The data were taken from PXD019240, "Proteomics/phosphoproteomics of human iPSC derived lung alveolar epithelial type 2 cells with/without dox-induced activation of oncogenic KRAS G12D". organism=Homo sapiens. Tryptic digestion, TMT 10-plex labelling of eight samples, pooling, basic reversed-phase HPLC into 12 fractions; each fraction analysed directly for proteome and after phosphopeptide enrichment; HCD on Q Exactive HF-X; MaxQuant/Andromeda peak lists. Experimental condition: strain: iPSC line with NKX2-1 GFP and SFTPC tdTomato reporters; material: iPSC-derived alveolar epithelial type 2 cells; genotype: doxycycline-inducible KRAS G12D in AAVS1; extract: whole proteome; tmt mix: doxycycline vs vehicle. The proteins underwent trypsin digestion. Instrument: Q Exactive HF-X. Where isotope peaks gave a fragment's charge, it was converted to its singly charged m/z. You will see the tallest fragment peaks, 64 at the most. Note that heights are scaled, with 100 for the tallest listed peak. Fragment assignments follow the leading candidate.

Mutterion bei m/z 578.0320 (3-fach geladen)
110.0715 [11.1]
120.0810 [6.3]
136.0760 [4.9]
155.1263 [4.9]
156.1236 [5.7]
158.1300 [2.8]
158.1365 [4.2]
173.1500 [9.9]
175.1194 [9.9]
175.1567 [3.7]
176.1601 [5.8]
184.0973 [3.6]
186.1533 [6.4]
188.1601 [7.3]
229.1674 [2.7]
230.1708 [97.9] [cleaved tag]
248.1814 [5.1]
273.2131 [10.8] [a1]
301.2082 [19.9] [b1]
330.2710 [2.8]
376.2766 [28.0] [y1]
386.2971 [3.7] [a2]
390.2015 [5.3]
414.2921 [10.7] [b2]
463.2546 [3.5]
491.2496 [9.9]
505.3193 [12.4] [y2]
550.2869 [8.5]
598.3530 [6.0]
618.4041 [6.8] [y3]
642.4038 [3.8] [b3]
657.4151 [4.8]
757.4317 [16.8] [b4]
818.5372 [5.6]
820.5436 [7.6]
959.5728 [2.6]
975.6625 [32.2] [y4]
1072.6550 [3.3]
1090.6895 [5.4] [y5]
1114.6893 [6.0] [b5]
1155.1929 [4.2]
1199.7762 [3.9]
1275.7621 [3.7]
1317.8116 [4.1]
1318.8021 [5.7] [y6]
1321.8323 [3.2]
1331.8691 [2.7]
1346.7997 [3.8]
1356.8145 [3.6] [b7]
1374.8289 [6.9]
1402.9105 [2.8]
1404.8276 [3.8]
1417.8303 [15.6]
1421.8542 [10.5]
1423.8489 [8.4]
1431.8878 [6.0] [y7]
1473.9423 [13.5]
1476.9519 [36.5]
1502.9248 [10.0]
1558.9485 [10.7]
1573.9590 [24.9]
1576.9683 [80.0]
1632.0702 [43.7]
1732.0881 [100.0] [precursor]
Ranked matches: {"(+229.16)-ALK(+100.02)DK(+229.16)IEK(+229.16)": "60%", "(+229.16)-AIK(+100.02)DK(+229.16)IEK(+229.16)": "30%"}
Observed mass: 1731.074 Da